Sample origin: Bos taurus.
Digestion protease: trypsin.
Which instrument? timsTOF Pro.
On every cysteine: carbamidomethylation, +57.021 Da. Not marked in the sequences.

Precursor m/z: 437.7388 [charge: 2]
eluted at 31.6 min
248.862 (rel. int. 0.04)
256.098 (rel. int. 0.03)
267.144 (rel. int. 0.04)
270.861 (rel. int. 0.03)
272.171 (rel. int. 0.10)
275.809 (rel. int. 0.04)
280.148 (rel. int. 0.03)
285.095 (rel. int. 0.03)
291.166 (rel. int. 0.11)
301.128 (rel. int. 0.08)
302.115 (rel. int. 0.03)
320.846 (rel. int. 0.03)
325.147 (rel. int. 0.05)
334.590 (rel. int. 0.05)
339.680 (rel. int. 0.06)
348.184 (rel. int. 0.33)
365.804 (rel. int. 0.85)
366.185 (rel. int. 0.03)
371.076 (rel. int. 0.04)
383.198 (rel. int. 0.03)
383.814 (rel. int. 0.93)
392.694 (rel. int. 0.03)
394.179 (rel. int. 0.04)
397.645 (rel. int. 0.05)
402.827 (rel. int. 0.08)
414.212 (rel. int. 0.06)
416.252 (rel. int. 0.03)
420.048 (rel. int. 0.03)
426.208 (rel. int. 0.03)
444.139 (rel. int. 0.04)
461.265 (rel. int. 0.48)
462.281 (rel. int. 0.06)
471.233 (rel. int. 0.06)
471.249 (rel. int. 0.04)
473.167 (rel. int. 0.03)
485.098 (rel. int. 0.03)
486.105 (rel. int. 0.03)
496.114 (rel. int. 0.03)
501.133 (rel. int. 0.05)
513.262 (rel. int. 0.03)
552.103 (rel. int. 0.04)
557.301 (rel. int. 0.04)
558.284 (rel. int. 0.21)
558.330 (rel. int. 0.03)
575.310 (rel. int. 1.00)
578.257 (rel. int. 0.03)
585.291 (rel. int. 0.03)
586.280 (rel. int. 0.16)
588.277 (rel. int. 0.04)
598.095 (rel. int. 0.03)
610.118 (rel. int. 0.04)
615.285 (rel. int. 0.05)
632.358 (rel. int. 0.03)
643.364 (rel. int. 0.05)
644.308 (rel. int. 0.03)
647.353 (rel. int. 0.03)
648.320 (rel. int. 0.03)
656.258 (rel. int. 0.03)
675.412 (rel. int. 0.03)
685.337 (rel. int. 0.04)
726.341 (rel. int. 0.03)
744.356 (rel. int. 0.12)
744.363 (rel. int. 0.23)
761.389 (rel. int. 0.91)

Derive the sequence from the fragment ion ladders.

For precursor m/z 437.7388 and charge 2+: neutral mass 873.463 Da.

Starting from water plus a proton (19.018), the y series reads from the C-terminus:
y? 291.166: +272.148 = an unassigned stretch
y? 348.184: +57.018 = G
y? 461.265: +113.081 = L/I
y? 575.310: +114.045 = N
y? 761.389: +186.079 = W
What remains between the final y ion and the whole peptide (MH+)? 113.08 = L/I

From these steps alone: LWNLG{272.148}. L stands for leucine or isoleucine, which have the same mass.

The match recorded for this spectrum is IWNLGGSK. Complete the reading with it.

The gap of 272.148 is GSK, calculated 272.148.
The whole peptide comes to 873.471 Da, against 873.463 measured.

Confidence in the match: 99%
Peak identities: {"272.171": "a2", "291.166": "y3", "301.128": "WN internal", "348.184": "y4", "414.212": "b3", "461.265": "y5", "471.233": "WNLG internal", "557.301": "y6-H2O", "558.284": "y6-NH3", "575.310": "y6", "744.363": "y7-NH3", "761.389": "y7"}